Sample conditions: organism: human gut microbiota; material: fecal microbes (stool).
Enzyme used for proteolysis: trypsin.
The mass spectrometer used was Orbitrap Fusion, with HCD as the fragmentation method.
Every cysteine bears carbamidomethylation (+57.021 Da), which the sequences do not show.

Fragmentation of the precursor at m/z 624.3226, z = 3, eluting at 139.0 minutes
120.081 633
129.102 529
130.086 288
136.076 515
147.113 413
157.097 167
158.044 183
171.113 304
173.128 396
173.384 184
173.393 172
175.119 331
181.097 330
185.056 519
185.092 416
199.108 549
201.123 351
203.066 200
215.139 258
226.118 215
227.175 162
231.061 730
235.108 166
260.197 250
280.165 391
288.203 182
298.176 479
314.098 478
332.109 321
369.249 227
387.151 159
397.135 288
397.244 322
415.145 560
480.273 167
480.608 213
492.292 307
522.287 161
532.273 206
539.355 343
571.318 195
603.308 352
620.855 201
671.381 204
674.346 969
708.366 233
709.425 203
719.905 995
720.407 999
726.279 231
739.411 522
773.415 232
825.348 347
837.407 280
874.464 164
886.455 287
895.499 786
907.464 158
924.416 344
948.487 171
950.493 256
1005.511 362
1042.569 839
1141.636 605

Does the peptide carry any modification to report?
No modifications to list.

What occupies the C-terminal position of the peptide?
Lysine, symbol K.

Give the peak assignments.
147.11: y1 +K | 260.20: y2 +L | 739.41: y6 | 895.50: y8 +GV | 1042.57: y9 +F | 1141.64: y10 +V | 571.32: y10++ | 620.86: y11++ +V | 671.38: y12++ +T | 719.91: y13++ +P | 231.06: b2 +DD | 332.11: b3 +T | 129.10: y1-H2O | 130.09: y1-NH3 | 314.10: b3-H2O | 415.15: b4-H2O | 203.07: a2 | 280.17: int(PTV-H2O) | 298.18: int(PTV) | 397.24: int(PTVV) | 120.08: F immonium | 720.41: y13++ iso1

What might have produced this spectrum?
DDTTPTVVFGVNHDILK, probability 0.99